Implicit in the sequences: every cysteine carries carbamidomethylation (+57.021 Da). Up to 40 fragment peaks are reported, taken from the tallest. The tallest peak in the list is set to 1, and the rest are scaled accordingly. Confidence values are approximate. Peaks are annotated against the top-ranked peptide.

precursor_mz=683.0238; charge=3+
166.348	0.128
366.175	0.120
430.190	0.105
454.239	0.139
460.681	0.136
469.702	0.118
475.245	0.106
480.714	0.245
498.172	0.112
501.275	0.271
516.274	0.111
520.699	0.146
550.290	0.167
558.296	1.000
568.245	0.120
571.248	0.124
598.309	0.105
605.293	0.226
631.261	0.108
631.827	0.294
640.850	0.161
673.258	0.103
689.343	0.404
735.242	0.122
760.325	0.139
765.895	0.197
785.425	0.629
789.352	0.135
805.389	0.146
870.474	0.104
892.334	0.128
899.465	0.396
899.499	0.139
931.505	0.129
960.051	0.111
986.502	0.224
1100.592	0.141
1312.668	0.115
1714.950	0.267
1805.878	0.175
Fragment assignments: 501.275 y5 | 558.296 y6 +G | 785.425 y8 +NI | 1714.950 y16 | 931.505 y17 2+ +M(ox) | 899.465 b8 | 986.502 b9 +S | 550.290 b10 2+ +L | 631.827 b11 2+ +Y | 899.499 y17-CH4SO 2+ | 366.175 b4-CH4SO
Leading candidate: ANM(ox)PDKIISLYNIGPAASR
How sure: probable, 90%
Formula: C89H147N25O28S
Precursor mass error: -3.5 ppm
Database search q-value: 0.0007
Residues whose order the peaks leave open: A1-N2, P4-I8, N12-I13, P15-R19

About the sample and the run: Proteolysis: trypsin. The spectra come from timsTOF Pro, and fragmentation was by CID.